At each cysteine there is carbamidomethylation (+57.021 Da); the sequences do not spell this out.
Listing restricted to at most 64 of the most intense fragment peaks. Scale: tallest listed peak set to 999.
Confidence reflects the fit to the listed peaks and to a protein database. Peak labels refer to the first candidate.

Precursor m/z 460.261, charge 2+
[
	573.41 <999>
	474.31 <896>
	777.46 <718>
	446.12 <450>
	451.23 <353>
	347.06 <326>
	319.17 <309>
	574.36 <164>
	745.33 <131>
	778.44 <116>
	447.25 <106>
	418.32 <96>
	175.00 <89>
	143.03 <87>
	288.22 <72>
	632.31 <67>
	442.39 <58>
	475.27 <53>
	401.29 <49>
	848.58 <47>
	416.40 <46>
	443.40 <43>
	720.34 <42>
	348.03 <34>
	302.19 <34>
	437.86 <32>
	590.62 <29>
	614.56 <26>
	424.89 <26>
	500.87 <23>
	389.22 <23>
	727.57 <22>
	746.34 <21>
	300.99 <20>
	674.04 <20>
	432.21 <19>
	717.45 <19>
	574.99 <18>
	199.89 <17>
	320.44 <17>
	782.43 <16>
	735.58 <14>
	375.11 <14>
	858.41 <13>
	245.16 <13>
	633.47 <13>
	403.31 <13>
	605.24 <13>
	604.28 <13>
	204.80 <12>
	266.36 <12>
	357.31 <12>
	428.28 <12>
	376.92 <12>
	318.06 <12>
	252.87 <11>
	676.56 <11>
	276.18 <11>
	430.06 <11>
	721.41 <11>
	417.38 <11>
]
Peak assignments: 175.00 (y1+ +R) | 288.22 (y2+ +L) | 474.31 (y3+ +W) | 573.41 (y4+ +V) | 720.34 (y5+ +F) | 777.46 (y6+ +G) | 389.22 (y6++) | 848.58 (y7+ +A) | 424.89 (y7++) | 143.03 (b2+ +AA) | 347.06 (b4+ +GF) | 446.12 (b5+ +V) | 632.31 (b6+ +W) | 745.33 (b7+ +L) | 418.32 (a5+) | 451.23 (p-H2O++) | 447.25 (b5+ isotope) | 475.27 (y3+ isotope) | 574.36 (y4+ isotope) | 633.47 (b6+ isotope) | 721.41 (y5+ isotope) | 746.34 (b7+ isotope) | 778.44 (y6+ isotope)
Peptide call: AAGFVWLR (prob. 0.99)
PTMs: none; Elemental formula: C45H66N12O9; Theoretical neutral mass: 918.5076 Da; Share of listed intensity explained: 82%; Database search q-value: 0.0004; Order not fixed by the main ion series: none

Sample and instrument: Derived from Oryza sativa. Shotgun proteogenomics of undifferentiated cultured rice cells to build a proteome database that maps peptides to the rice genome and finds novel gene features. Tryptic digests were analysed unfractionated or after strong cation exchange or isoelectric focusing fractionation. Digested with trypsin. MS used: LTQ Orbitrap. MS2 resolution: low (0.5 m/z tolerance).